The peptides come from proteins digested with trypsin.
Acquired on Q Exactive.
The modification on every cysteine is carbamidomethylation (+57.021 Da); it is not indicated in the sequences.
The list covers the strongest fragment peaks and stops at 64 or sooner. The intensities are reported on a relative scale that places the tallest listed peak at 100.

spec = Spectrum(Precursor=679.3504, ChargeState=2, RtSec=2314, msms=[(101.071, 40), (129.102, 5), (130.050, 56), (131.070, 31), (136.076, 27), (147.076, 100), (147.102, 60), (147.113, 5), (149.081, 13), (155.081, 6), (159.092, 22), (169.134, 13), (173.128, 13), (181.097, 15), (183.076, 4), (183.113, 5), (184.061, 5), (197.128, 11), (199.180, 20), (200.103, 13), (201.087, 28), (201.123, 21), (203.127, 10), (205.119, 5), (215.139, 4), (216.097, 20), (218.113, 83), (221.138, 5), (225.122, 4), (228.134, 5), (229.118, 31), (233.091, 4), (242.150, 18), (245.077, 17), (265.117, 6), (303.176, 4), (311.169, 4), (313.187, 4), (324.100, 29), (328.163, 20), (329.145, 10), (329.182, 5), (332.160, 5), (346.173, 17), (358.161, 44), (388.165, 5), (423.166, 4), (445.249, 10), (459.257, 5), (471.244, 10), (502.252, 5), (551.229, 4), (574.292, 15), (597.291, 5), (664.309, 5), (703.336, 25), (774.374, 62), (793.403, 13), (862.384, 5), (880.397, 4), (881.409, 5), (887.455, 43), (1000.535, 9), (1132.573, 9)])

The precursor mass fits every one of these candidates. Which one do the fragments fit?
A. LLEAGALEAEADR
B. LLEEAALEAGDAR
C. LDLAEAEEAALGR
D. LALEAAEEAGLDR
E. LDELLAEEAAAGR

LDELLAEEAAAGR, candidate E.

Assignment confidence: 0.99
Assigned peaks: 774.37 = y8, 358.16 = b3, 887.46 = y9, 229.12 = b2, 703.34 = y7, 201.12 = a2, 574.29 = y6, 200.10 = int(AAG), 445.25 = y5, 471.24 = b4, 1000.54 = y10, 303.18 = y3